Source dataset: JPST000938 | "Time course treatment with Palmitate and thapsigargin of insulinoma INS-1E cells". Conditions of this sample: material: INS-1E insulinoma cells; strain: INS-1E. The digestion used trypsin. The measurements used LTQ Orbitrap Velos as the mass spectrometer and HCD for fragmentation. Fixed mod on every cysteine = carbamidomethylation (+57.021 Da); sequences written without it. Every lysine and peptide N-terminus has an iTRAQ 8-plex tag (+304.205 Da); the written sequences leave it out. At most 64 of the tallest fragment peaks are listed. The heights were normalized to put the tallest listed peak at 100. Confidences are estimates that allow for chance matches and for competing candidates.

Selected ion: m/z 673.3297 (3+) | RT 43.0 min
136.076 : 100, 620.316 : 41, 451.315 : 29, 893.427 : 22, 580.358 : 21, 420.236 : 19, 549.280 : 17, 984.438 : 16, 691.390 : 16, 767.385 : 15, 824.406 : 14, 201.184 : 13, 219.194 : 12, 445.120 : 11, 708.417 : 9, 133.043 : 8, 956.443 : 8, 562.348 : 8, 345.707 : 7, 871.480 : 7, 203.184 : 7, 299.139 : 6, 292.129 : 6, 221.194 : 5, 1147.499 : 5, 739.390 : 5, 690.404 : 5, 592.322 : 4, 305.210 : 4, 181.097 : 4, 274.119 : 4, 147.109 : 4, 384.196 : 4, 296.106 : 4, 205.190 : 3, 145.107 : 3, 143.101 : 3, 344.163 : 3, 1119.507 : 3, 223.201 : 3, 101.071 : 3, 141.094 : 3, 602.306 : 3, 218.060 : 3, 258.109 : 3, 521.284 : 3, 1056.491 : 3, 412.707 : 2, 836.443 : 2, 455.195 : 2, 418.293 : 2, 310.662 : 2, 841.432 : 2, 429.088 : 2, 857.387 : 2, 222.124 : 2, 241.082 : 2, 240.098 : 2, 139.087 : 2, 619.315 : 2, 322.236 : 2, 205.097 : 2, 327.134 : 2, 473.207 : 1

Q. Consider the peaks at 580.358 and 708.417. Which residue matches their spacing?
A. The step is 128.059; glutamine (Q) has residue mass 128.059 and matches it.

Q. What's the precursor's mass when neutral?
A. It comes to 2016.967 Da, via (m/z − 1.00728) × 3.

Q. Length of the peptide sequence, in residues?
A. 11 residues in total.

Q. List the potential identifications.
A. DEAFGCYYQEK (firm)

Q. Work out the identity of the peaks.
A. 451.315 y1; 580.358 y2; 708.417 y3; 871.480 y4; 420.236 b1; 549.280 b2; 620.316 b3; 767.385 b4; 824.406 b5; 984.438 b6; 1147.499 b7; 562.348 y2-18; 690.404 y3-18; 691.390 y3-17; 345.707 y3-18^2+; 602.306 b3-18; 521.284 a2; 592.322 a3; 739.390 a4; 956.443 a6; 1119.507 a7; 205.097 int FG; 218.060 int GC; 240.098 int QE-18; 258.109 int QE; 292.129 int YQ; 299.139 int YY-28; 327.134 int YY; 455.195 int YYQ; 101.071 Q immonium; 133.043 C(cam) immonium; 136.076 Y immonium; 305.210 cleaved tag

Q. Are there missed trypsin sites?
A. No missed sites.